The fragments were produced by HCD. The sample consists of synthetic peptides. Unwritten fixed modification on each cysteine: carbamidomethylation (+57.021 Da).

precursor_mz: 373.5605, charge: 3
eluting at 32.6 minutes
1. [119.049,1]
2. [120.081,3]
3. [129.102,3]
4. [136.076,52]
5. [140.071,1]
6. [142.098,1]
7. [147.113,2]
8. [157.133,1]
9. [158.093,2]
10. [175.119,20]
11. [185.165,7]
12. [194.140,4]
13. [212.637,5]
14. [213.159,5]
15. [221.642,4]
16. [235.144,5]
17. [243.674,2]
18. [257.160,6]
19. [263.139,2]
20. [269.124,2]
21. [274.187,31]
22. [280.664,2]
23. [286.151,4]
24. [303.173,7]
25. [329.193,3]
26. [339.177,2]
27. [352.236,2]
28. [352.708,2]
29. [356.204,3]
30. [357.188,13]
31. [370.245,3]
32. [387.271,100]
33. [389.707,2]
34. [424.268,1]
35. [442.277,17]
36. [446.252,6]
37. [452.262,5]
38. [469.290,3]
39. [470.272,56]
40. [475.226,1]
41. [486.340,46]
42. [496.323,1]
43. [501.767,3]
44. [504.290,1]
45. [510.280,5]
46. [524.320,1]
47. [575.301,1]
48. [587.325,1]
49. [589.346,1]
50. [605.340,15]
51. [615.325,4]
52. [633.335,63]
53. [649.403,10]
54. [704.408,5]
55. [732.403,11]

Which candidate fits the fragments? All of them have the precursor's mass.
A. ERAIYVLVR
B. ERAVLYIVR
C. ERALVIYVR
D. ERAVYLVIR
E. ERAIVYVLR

Option A.

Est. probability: 0.99
Annotated peaks: 387.271 -> y3, 633.335 -> b5, 470.272 -> b4, 136.076 -> imm(Y), 486.340 -> y4, 274.187 -> y2, 175.119 -> y1, 442.277 -> a4, 605.340 -> a5, 357.188 -> b3, 732.403 -> b6, 649.403 -> y5, 185.165 -> VL-CO internal, 257.160 -> y2-NH3, 213.159 -> VL internal, 452.262 -> b4-H2O, 235.144 -> YV-CO internal, 704.408 -> a6, 194.140 -> y3^2, 615.325 -> b5-H2O, 286.151 -> b2, 370.245 -> y3-NH3, 329.193 -> a3, 339.177 -> b3-H2O, 243.674 -> y4^2, 269.124 -> b2-NH3, 158.093 -> y1-NH3, 263.139 -> YV internal, 504.290 -> RAIY internal